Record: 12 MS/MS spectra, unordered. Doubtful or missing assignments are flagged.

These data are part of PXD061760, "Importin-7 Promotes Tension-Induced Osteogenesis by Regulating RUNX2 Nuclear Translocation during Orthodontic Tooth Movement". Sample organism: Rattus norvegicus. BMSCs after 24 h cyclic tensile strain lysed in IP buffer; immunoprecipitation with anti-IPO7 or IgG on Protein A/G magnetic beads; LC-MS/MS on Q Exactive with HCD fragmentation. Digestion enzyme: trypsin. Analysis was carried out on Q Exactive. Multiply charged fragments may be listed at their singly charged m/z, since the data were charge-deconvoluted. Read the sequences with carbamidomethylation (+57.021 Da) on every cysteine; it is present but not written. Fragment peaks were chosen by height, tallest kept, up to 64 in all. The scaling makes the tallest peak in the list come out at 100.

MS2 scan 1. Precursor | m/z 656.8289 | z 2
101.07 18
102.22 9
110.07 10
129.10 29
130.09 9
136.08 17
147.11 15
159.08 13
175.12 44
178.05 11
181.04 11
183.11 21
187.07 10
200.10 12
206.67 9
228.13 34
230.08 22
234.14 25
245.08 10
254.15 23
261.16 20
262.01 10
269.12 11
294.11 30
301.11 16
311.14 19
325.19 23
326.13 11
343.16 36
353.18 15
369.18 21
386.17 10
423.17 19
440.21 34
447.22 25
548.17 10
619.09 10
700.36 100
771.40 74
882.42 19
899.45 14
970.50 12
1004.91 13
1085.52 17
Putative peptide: LNDAQAPK(fo)ADNK
Est. probability: 0.90
Alternative assignments: none close
Molecular formula: C54H89N17O21
Mass error: +1.0 ppm
Backbone bonds with an ion: 8 of 11
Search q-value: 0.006
Residues the ladder does not order: L1-N2, P7-K8, A9-D10
Matched peaks:
101.07 → Imm-Q
129.10 → y1-H2O
130.09 → y1-NH3
147.11 → y1
159.08 → int(DA-CO)
187.07 → int(DA)
200.10 → int(AQ)
228.13 → b2
230.08 → int(ND)
254.15 → int(PK(fo))
261.16 → y2
301.11 → int(NDA)
325.19 → int(APK(fo))
326.13 → b3-NH3
343.16 → b3
386.17 → int(DAQA)
440.21 → int(PK(fo)AD)
447.22 → y4
700.36 → y6
771.40 → y7
882.42 → y8-NH3
899.45 → y8
970.50 → y9
1085.52 → y10

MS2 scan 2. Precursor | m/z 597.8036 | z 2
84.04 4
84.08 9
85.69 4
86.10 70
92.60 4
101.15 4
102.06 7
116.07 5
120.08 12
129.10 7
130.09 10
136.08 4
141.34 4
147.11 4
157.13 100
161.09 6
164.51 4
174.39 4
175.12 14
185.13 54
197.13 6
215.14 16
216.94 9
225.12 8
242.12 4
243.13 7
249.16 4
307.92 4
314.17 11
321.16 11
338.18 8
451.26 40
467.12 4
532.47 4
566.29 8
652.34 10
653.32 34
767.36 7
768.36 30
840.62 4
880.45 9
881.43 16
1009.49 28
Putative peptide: ALELDSN(deam)LYR
Est. probability: 0.99
Alternative assignments: none close
Molecular formula: C52H83N13O19
Mass error: -0.1 ppm
Backbone bonds with an ion: 8 of 9
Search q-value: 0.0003
Residues the ladder does not order: A1-L2
Matched peaks:
84.04 → Imm-E-H2O
86.10 → Imm-L/I
102.06 → Imm-E
136.08 → Imm-Y
157.13 → a2
175.12 → y1
185.13 → b2
215.14 → int(LE-CO)
225.12 → int(LE-H2O)
243.13 → int(LE)
314.17 → b3
321.16 → y2-NH3
338.18 → y2
451.26 → y3
566.29 → y4
653.32 → y5
768.36 → y6
881.43 → y7

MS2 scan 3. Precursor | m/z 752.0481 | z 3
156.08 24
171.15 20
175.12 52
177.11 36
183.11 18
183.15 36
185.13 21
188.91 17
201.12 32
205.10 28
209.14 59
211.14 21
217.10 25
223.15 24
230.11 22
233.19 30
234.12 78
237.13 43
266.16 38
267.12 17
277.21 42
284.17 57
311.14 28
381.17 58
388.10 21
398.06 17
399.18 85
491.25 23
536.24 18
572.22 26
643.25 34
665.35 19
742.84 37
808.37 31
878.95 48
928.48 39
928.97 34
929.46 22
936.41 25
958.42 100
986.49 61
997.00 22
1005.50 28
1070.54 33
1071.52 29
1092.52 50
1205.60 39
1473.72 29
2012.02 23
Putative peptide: NFHVFYQLLSGASEELLHK and a sodium ion in place of a proton (+21.982 Da), position not fixed by the fragments
Est. probability: 0.90
Alternative assignments: none close
Matched peaks:
234.12 → a2
266.16 → y2-H2O
284.17 → y2
381.17 → b3-H2O
399.18 → b3
808.37 → b6
878.95 → y15^2
928.48 → y16^2
929.46 → b16^2
997.00 → y17^2
1005.50 → y9
1070.54 → y18^2
1092.52 → y10
1205.60 → y11

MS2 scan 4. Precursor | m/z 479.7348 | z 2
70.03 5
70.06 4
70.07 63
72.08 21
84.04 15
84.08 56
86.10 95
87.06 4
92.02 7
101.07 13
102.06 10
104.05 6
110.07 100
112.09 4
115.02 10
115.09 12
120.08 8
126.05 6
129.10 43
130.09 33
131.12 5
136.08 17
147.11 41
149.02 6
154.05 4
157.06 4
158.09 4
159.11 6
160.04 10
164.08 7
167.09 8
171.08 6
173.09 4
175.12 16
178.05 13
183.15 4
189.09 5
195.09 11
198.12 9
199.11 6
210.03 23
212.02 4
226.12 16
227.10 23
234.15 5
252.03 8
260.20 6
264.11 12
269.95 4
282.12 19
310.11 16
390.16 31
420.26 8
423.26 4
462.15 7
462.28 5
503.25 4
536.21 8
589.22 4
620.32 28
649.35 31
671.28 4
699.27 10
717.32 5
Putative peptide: N(deam)GHPEYIK
Est. probability: 0.90
Alternative assignments: none close
Molecular formula: C43H63N11O14
Mass error: -0.6 ppm
Backbone bonds with an ion: 4 of 7
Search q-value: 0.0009
Residues the ladder does not order: N1-H3, P4-E5
Matched peaks:
70.07 → Imm-P
84.04 → Imm-E-H2O
84.08 → Imm-K-NH3
86.10 → Imm-L/I
102.06 → Imm-E
110.07 → Imm-H
129.10 → y1-H2O
130.09 → y1-NH3
136.08 → Imm-Y
147.11 → y1
167.09 → int(GH-CO)
195.09 → int(GH)
199.11 → int(PE-CO)
227.10 → int(PE)
260.20 → y2
282.12 → a3
310.11 → b3
390.16 → int(PEY)
423.26 → y3
503.25 → int(PEYI)
536.21 → b5
649.35 → y5
699.27 → b6

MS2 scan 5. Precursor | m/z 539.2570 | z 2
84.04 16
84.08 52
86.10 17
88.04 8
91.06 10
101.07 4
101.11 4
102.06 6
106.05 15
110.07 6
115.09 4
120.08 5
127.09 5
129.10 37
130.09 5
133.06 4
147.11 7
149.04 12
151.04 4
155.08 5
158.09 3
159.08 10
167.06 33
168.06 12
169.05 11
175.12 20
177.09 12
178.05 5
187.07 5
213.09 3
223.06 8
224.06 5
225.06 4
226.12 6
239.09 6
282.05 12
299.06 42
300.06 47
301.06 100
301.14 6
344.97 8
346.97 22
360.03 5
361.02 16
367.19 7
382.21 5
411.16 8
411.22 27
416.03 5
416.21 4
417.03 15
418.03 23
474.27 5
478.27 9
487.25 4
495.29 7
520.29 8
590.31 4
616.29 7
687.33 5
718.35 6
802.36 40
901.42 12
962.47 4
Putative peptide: KATDAEADVAS
Est. probability: 0.90
Alternative assignments: none close
Molecular formula: C43H72N12O20
Mass error: +0.8 ppm
Backbone bonds with an ion: 7 of 10
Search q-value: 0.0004
Cleavage: one end was not made by the enzyme
Residues the ladder does not order: K1-D4
Matched peaks:
84.04 → Imm-E-H2O
84.08 → Imm-K-NH3
88.04 → y1-H2O
101.11 → a1
102.06 → Imm-E
106.05 → y1
159.08 → y2-H2O
177.09 → y2
416.21 → b4
487.25 → b5
616.29 → b6
687.33 → b7
802.36 → b8
901.42 → b9

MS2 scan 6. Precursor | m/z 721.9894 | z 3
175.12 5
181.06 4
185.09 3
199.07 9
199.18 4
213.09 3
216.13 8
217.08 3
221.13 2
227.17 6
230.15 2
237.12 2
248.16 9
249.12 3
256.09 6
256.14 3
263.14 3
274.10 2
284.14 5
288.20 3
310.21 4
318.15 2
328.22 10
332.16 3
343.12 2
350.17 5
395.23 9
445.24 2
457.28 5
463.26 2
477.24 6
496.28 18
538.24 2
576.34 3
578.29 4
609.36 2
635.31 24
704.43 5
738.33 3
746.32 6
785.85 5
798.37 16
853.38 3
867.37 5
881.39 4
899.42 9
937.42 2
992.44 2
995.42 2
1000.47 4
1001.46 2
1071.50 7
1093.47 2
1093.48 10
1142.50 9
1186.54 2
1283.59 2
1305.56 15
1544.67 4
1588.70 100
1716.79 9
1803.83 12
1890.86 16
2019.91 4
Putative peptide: unassigned

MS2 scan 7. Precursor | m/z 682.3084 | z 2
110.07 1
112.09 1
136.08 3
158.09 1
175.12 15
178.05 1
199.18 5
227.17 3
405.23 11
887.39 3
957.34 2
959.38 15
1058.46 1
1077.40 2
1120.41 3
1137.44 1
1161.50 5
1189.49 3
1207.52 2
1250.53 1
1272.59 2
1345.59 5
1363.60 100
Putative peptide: ILYSQCGDVMR and a sodium ion in place of a proton (+21.982 Da), position not fixed by the fragments
Est. probability: 0.90
Alternative assignments: none close
Matched peaks:
112.09 → Imm-R-NH3
136.08 → Imm-Y
158.09 → y1-NH3
175.12 → y1
199.18 → a2
227.17 → b2
405.23 → y3
957.34 → y8-NH3
959.38 → b8
1058.46 → b9
1120.41 → y9-NH3
1137.44 → y9
1161.50 → a10
1189.49 → b10
1250.53 → y10
1363.60 → precursor

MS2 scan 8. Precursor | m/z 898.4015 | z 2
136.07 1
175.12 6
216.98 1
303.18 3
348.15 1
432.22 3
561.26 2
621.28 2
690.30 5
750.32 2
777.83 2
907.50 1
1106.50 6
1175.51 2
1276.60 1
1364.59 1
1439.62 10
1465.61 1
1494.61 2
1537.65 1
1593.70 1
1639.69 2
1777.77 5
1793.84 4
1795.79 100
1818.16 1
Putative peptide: RQEQELRQEEEQR + a calcium ion in place of two protons (+37.947 Da) (site open)
Est. probability: 0.90
Alternative assignments: none close
Matched peaks:
175.12 → y1
303.18 → y2
432.22 → y3
561.26 → y4
690.30 → y5
1106.50 → b8
1364.59 → b10
1494.61 → y11-NH3
1639.69 → y12
1795.79 → precursor

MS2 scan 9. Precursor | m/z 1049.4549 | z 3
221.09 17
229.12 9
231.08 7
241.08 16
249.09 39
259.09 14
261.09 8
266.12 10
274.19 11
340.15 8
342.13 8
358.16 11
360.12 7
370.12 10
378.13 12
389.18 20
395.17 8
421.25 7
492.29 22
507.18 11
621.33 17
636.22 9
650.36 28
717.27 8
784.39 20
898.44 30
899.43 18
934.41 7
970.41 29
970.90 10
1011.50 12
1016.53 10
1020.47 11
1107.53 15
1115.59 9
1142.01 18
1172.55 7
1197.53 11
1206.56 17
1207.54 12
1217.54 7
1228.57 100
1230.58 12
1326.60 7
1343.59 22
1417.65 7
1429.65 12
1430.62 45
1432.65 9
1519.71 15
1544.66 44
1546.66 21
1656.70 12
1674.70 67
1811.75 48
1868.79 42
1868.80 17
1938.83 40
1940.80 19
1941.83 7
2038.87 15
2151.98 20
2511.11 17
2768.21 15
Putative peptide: M(ox)TEEEVEMLVAGHEDSN(deam)GCINYEAFVR
Est. probability: 0.98
Alternative assignments: none close
Molecular formula: C131H200N34O50S3
Mass error: +3.6 ppm
Backbone bonds with an ion: 20 of 26
Residues the ladder does not order: M1-T2, V6-E7, E14-D15, G18-I20, V26-R27
Matched peaks:
221.09 → a2
229.12 → int(EV)
231.08 → b2-H2O
241.08 → int(EE-H2O)
249.09 → b2
259.09 → int(EE)
261.09 → int(EM)
266.12 → int(AGH)
274.19 → y2
340.15 → int(EEV-H2O)
358.16 → int(EEV)
360.12 → b3-H2O
378.13 → b3
395.17 → int(AGHE)
421.25 → y3
492.29 → y4
507.18 → b4
621.33 → y5
636.22 → b5
717.27 → b6-H2O
784.39 → y6
898.44 → y7
970.41 → y17^2
1142.01 → y20^2
1197.53 → y21-H2O^2
1228.57 → y10
1343.59 → y11
1430.62 → y12
1656.70 → y14-H2O
1674.70 → y14
1811.75 → y15
1868.79 → y16
2038.87 → y18
2151.98 → y19
2511.11 → y22

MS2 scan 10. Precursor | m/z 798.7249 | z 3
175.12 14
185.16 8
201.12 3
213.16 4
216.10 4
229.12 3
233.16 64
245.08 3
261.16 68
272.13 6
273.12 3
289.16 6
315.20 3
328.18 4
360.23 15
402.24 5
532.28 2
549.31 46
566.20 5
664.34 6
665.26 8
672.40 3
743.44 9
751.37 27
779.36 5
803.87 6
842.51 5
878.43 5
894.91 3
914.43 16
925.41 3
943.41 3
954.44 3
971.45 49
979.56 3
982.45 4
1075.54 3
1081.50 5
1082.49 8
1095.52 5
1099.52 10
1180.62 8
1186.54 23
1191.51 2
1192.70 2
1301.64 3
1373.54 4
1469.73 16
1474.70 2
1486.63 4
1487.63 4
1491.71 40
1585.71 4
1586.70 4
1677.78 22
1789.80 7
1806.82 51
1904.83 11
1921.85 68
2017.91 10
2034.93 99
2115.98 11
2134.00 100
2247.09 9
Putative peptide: FLVLDEADGLLSQGYSDFINR with a sodium ion in place of a proton (+21.982 Da); the site is not settled
Est. probability: 0.90
Alternative assignments: none close
Matched peaks:
175.12 → y1
185.16 → int(LV-CO)
201.12 → int(LS)
213.16 → int(LV)
216.10 → int(SQ)
229.12 → int(LD)
233.16 → a2
245.08 → int(DE)
261.16 → b2
272.13 → y2-NH3
273.12 → int(SQG)
289.16 → y2
328.18 → int(VLD)
360.23 → b3
402.24 → y3
532.28 → y4-NH3
549.31 → y4
664.34 → y5
751.37 → y6
803.87 → y14^2
894.91 → y16-H2O^2
914.43 → y7
971.45 → y8
982.45 → b9
1081.50 → y9-H2O
1082.49 → y9-NH3
1099.52 → y9
1186.54 → y10
1469.73 → y13
1677.78 → y15
1789.80 → y16-NH3
1806.82 → y16
1904.83 → y17-NH3
1921.85 → y17
2017.91 → y18-NH3
2034.93 → y18
2115.98 → y19-H2O
2134.00 → y19
2247.09 → y20

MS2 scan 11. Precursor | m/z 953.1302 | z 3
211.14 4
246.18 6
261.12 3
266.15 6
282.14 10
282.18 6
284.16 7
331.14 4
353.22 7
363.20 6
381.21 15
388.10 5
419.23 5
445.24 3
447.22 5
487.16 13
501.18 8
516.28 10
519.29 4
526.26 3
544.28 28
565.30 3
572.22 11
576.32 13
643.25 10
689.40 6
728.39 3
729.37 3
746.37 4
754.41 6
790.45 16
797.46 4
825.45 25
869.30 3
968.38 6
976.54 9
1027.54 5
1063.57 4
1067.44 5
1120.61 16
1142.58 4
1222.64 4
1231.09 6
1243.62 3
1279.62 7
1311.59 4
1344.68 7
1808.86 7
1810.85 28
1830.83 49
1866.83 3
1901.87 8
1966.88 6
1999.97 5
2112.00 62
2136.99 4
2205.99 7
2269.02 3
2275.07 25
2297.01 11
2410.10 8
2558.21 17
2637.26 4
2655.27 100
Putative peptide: unassigned

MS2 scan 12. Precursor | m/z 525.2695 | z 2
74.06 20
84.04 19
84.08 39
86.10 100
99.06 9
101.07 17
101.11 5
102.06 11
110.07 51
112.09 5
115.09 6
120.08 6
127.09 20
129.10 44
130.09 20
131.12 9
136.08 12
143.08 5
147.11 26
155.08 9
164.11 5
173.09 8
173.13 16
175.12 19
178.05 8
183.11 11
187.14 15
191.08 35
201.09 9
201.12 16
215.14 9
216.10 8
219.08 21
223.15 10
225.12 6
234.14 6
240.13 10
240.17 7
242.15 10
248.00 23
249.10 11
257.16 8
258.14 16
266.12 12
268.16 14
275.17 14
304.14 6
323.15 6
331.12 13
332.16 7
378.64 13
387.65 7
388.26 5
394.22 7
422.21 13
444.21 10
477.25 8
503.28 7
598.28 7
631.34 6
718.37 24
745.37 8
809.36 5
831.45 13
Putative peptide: M(ox)ALSQDIQK
Est. probability: 0.99
Alternative assignments: none close
Molecular formula: C43H76N12O16S
Mass error: +2.0 ppm
Backbone bonds with an ion: 7 of 8
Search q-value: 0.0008
Cleavage: one end was not made by the enzyme
Residues the ladder does not order: M1-A2
Matched peaks:
84.04 → Imm-Q-NH3
84.08 → Imm-K-NH3
86.10 → Imm-L/I
101.07 → Imm-Q
101.11 → Imm-K
129.10 → y1-H2O
130.09 → y1-NH3
147.11 → y1
155.08 → b2-CH4SO
191.08 → a2
219.08 → b2
257.16 → y2-H2O
258.14 → y2-NH3
268.16 → b3-CH4SO
275.17 → y2
331.12 → int(SQD)
332.16 → b3
388.26 → y3
444.21 → int(LSQD)
503.28 → y4
598.28 → b6-CH4SO
631.34 → y5
718.37 → y6
831.45 → y7